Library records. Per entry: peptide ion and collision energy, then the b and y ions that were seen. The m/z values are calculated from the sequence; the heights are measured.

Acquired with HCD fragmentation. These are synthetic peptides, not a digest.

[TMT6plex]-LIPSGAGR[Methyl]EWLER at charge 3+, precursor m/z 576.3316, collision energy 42
  175.119 -> 100 [y1+]
  304.162 -> 9 [y2+]
  343.254 -> 97 [b1+]
  417.246 -> 14 [y3+]
  451.746 -> 2 [y6++]
  456.338 -> 90 [b2+]
  480.257 -> 2 [y7++]
  498.314 -> 3 [b8++]
  515.775 -> 2 [y8++]
  544.286 -> 3 [y9++]
  562.835 -> 19 [b9++]
  587.802 -> 4 [y10++]
  603.325 -> 31 [y4+]
  636.328 -> 42 [y11++]
  640.423 -> 7 [b4+]
  655.875 -> 11 [b10++]
  692.870 -> 14 [y12++]
  697.445 -> 18 [b5+]
  712.417 -> 5 [b11++]
  732.367 -> 23 [y5+]
  768.482 -> 6 [b6+]
  776.938 -> 11 [b12++]
  825.503 -> 5 [b7+]
  995.620 -> 1 [b8+]
  1271.649 -> 4 [y11+]

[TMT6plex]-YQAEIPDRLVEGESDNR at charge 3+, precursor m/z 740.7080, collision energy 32
  175.119 -> 8 [y1+]
  289.162 -> 100 [y2+]
  393.234 -> 8 [b1+]
  491.221 -> 8 [y4+]
  521.292 -> 4 [b2+]
  587.794 -> 21 [y10++]
  601.822 -> 8 [b8++]
  677.285 -> 8 [y6+]
  707.898 -> 4 [b10++]
  721.372 -> 29 [b4+]
  750.376 -> 29 [y13++]
  772.420 -> 12 [b11++]
  834.456 -> 12 [b5+]
  865.452 -> 8 [b13++]
  966.481 -> 58 [b15++]
  1046.536 -> 4 [b7+]

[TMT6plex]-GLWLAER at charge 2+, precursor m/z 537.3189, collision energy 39
  175.119 -> 100 [y1+]
  287.192 -> 15 [b1+]
  304.162 -> 4 [y2+]
  375.199 -> 7 [y3+]
  400.276 -> 34 [b2+]
  488.283 -> 8 [y4+]
  586.355 -> 63 [b3+]
  674.362 -> 11 [y5+]
  699.439 -> 46 [b4+]
  770.476 -> 27 [b5+]
  787.446 -> 5 [y6+]
  899.519 -> 15 [b6+]

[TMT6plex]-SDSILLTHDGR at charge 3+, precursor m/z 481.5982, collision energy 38
  175.119 -> 10 [y1+]
  232.140 -> 74 [y2+]
  242.617 -> 26 [y4++]
  293.141 -> 11 [y5++]
  317.202 -> 5 [b1+]
  347.167 -> 26 [y3+]
  349.683 -> 3 [y6++]
  432.229 -> 39 [b2+]
  484.226 -> 26 [y4+]
  519.261 -> 100 [b3+]
  585.274 -> 46 [y5+]
  632.345 -> 83 [b4+]
  698.358 -> 26 [y6+]
  745.429 -> 39 [b5+]
  811.442 -> 7 [y7+]
  858.513 -> 3 [b6+]

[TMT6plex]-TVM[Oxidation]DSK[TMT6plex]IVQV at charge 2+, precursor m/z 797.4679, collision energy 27
  246.145 -> 6 [y2+]
  331.218 -> 22 [b1+]
  430.286 -> 20 [b2+]
  568.823 -> 13 [b6++]
  577.322 -> 3 [b3+]
  625.365 -> 45 [b7++]
  674.899 -> 100 [b8++]
  692.349 -> 46 [b4+]
  738.928 -> 97 [b9++]
  815.555 -> 4 [y5+]
  902.587 -> 50 [y6+]
  1017.614 -> 4 [y7+]
  1164.650 -> 5 [y8+]
  1263.718 -> 5 [y9+]

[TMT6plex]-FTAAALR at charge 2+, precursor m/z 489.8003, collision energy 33
  175.119 -> 84 [y1+]
  288.203 -> 2 [y2+]
  359.240 -> 3 [y3+]
  377.239 -> 16 [b1+]
  430.277 -> 6 [y4+]
  478.286 -> 9 [b2+]
  501.314 -> 9 [y5+]
  549.323 -> 19 [b3+]
  602.362 -> 28 [y6+]
  620.361 -> 50 [b4+]
  691.398 -> 100 [b5+]
  804.482 -> 28 [b6+]

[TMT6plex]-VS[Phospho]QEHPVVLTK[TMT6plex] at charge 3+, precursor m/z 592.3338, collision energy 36
  329.239 -> 9 [b1+]
  376.276 -> 49 [y1+]
  443.302 -> 16 [y6++]
  445.702 -> 33 [b5++]
  477.323 -> 85 [y2+]
  494.229 -> 10 [b6++]
  511.832 -> 4 [y7++]
  543.763 -> 9 [b7++]
  590.407 -> 97 [y3+]
  593.297 -> 12 [b8++]
  689.476 -> 100 [y4+]
  753.338 -> 21 [b4+]
  788.544 -> 25 [y5+]
  885.597 -> 41 [y6+]
  890.397 -> 18 [b5+]

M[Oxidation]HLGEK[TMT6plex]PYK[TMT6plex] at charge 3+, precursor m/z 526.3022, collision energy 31
  285.102 -> 29 [b2+]
  318.700 -> 2 [y3++]
  376.276 -> 6 [y1+]
  398.186 -> 16 [b3+]
  455.207 -> 2 [b4+]
  471.257 -> 23 [b6++]
  497.328 -> 15 [y4++]
  539.339 -> 2 [y2+]
  561.850 -> 8 [y5++]
  584.250 -> 3 [b5+]
  590.361 -> 100 [y6++]
  636.392 -> 34 [y3+]
  646.903 -> 94 [y7++]
  715.432 -> 10 [y8++]

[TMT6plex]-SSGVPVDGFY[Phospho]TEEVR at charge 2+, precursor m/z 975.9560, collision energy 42
  175.119 -> 48 [y1+]
  274.187 -> 44 [y2+]
  317.202 -> 22 [b1+]
  403.230 -> 15 [y3+]
  404.234 -> 26 [b2+]
  461.256 -> 100 [b3+]
  560.324 -> 60 [b4+]
  633.320 -> 4 [y5+]
  657.377 -> 5 [b5+]
  756.445 -> 5 [b6+]
  871.472 -> 11 [b7+]
  876.350 -> 1 [y6+]
  928.494 -> 7 [b8+]
  1075.562 -> 3 [b9+]
  1080.440 -> 28 [y8+]
  1195.467 -> 4 [y9+]
  1391.588 -> 6 [y11+]

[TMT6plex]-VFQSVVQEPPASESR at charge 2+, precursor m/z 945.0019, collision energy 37
  175.119 -> 14 [y1+]
  262.151 -> 23 [y2+]
  329.239 -> 44 [b1+]
  391.194 -> 2 [y3+]
  476.307 -> 23 [b2+]
  478.226 -> 4 [y4+]
  549.263 -> 3 [y5+]
  604.366 -> 25 [b3+]
  646.315 -> 6 [y6+]
  691.398 -> 33 [b4+]
  743.368 -> 100 [y7+]
  790.466 -> 30 [b5+]
  872.411 -> 6 [y8+]
  889.534 -> 21 [b6+]
  1000.469 -> 8 [y9+]
  1017.593 -> 16 [b7+]
  1099.538 -> 15 [y10+]
  1146.636 -> 18 [b8+]
  1198.606 -> 6 [y11+]
  1285.638 -> 12 [y12+]
  1413.697 -> 6 [y13+]
  1560.765 -> 14 [y14+]
  1714.885 -> 2 [b14+]

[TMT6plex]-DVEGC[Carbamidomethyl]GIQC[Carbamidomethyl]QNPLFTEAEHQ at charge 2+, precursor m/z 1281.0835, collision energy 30
  284.135 -> 100 [y2+]
  345.197 -> 31 [b1+]
  413.178 -> 31 [y3+]
  444.266 -> 10 [b2+]
  484.215 -> 43 [y4+]
  573.308 -> 57 [b3+]
  613.258 -> 31 [y5+]
  630.330 -> 10 [b4+]
  714.305 -> 70 [y6+]
  790.360 -> 22 [b5+]
  847.382 -> 17 [b6+]
  861.374 -> 46 [y7+]
  960.466 -> 48 [b7+]
  1071.510 -> 79 [y9+]
  1088.524 -> 49 [b8+]
  1185.553 -> 29 [y10+]
  1208.049 -> 60 [b19++]
  1248.555 -> 12 [b9+]
  1376.614 -> 30 [b10+]
  1473.643 -> 16 [y12+]
  1490.656 -> 88 [b11+]
  1700.793 -> 23 [b13+]
  1847.862 -> 20 [b14+]

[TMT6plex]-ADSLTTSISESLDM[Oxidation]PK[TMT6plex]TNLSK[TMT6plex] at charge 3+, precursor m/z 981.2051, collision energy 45
  301.207 -> 26 [b1+]
  376.276 -> 35 [y1+]
  416.234 -> 100 [b2+]
  463.308 -> 29 [y2+]
  503.266 -> 66 [b3+]
  576.392 -> 12 [y3+]
  616.350 -> 47 [b4+]
  623.400 -> 15 [y7++]
  690.435 -> 18 [y4+]
  717.398 -> 31 [b5+]
  754.431 -> 4 [y9++]
  791.482 -> 20 [y5+]
  818.446 -> 20 [b6+]
  905.478 -> 28 [b7+]
  1018.562 -> 7 [b8+]
  1105.594 -> 6 [b9+]
  1148.740 -> 3 [y6+]
  1234.636 -> 4 [b10+]
  1245.793 -> 7 [y7+]
  1321.668 -> 4 [b11+]
  1549.779 -> 3 [b13+]

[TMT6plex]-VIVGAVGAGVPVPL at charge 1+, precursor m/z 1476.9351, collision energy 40
  229.155 -> 26 [y2+]
  329.239 -> 100 [b1+]
  442.323 -> 80 [b2+]
  541.391 -> 40 [b3+]
  598.413 -> 67 [b4+]
  669.450 -> 56 [b5+]
  768.518 -> 19 [b6+]
  825.540 -> 22 [b7+]
  896.577 -> 12 [b8+]
  953.598 -> 13 [b9+]
  1052.667 -> 1 [b10+]